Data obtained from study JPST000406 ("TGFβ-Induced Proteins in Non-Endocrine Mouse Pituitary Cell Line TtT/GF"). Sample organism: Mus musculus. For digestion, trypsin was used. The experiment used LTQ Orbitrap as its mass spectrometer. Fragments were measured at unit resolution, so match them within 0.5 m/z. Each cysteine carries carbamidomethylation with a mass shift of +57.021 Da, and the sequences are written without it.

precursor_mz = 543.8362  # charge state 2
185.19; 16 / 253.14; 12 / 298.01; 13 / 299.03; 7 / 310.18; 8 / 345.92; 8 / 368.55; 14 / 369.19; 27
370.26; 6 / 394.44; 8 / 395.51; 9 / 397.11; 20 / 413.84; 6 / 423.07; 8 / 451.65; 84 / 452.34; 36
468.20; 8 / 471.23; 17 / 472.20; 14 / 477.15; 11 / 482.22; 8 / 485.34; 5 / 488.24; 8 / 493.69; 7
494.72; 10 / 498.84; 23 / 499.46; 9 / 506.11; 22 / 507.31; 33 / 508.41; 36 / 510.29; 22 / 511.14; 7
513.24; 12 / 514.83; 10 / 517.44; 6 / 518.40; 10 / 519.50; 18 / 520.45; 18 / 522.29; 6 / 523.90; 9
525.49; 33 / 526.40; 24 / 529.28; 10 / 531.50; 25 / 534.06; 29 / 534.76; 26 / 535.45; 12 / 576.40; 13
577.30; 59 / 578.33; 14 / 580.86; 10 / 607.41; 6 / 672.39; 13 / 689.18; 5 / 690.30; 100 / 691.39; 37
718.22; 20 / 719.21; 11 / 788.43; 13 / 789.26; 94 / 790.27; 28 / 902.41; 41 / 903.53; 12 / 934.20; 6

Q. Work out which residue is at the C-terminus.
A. The residue is lysine (K).

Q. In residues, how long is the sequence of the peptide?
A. The peptide is 10 residues long.

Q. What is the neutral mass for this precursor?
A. Taking the proton mass 1.00728 off the m/z and then multiplying by 2 gives 1085.658 Da.

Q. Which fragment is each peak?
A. 506.11 -> y4, 577.30 -> y5, 690.30 -> y6, 789.26 -> y7, 902.41 -> y8, 451.65 -> y8++, 508.41 -> y9++, 185.19 -> b2, 298.01 -> b3, 397.11 -> b4, 510.29 -> b5, 718.22 -> b7, 934.20 -> b9, 488.24 -> y4-H2O, 369.19 -> y3 or a4, 534.76 -> parent-H2O++, 511.14 -> b5 M+1, 578.33 -> y5 M+1, 691.39 -> y6 M+1, 719.21 -> b7 M+1, 790.27 -> y7 M+1, 903.53 -> y8 M+1

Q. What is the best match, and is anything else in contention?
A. ALIVLAHSEK[Label:13C(6)] (secure, 99%)